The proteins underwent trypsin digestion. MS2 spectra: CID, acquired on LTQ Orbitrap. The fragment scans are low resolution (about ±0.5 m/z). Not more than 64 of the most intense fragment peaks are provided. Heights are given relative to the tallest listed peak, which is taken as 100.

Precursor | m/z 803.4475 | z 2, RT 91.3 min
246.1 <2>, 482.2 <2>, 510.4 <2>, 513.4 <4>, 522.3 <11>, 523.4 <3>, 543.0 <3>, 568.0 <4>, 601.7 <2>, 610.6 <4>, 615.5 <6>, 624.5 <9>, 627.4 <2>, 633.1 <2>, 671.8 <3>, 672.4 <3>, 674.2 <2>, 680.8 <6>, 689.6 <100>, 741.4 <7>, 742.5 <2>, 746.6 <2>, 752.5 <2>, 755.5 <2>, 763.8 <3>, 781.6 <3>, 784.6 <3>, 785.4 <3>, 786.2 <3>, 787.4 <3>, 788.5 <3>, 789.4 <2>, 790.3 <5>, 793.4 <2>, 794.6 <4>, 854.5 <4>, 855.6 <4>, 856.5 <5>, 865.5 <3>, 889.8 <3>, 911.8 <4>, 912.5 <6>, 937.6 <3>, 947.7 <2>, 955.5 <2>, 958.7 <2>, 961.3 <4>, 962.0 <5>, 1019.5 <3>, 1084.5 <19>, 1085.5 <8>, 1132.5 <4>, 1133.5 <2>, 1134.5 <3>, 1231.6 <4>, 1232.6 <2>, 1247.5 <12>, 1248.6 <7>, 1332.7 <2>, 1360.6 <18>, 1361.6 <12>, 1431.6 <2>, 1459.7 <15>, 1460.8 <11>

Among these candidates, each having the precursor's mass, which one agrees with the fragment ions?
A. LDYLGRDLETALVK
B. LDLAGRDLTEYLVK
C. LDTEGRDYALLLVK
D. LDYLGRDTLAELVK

The answer is B.

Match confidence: 99%
Fragment annotation:
* 246.1 = y2
* 522.3 = y4
* 523.4 = y4 iso1
* 689.6 = y12 2+
* 741.4 = b7
* 742.5 = b7 iso1
* 752.5 = y6
* 854.5 = b8
* 865.5 = y7
* 937.6 = b9-H2O
* 955.5 = b9
* 1084.5 = b10
* 1085.5 = b10 iso1
* 1247.5 = b11
* 1248.6 = b11 iso1
* 1332.7 = a12
* 1360.6 = b12
* 1361.6 = b12 iso1
* 1459.7 = b13
* 1460.8 = b13 iso1